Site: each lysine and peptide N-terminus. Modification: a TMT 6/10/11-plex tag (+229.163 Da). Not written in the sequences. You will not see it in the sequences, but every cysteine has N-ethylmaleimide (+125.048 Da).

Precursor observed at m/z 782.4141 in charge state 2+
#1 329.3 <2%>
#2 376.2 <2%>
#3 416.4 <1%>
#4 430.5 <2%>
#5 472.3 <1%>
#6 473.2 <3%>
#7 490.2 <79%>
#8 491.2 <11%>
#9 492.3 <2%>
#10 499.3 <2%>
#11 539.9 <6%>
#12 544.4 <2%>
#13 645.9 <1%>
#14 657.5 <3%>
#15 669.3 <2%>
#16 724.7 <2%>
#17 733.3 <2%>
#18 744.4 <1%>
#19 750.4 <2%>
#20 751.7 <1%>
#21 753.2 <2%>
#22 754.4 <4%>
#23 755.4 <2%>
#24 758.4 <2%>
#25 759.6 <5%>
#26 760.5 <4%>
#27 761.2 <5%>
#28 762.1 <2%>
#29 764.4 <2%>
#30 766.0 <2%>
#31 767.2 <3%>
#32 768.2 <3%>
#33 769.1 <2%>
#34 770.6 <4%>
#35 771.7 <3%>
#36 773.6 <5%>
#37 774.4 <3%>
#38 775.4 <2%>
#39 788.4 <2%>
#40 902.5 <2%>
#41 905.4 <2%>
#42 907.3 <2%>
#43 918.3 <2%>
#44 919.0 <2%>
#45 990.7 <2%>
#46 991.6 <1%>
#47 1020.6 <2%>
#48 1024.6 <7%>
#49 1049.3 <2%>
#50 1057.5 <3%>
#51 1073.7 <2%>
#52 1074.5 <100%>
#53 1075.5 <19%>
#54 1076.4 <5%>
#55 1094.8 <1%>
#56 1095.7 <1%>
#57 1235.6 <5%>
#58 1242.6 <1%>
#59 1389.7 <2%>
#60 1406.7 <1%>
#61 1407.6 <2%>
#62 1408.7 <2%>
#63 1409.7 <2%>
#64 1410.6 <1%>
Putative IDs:
  VSQLMNGDPAFR [0.99]
Mods: only the fixed ones
Error: +3.7 ppm
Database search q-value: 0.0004
Species: Mus musculus
Order taken from the database: S2-L4, M5-D8, P9-A10
What each peak is:
m/z 490.2: y4
m/z 1235.6: y11
m/z 657.5: b4
m/z 1074.5: b8
m/z 1242.6: b10
m/z 1389.7: b11
m/z 473.2: y4-NH3
m/z 1057.5: b8-NH3
m/z 773.6: precursor-H2O^2
m/z 491.2: y4 13C
m/z 1075.5: b8 13C

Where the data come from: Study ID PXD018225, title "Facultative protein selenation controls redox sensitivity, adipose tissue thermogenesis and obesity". Sample organism: Mus musculus. The digest was prepared with trypsin. For these measurements the instrument was LTQ Orbitrap Velos and fragmentation was done by CID. MS2 resolution: low (0.5 m/z tolerance).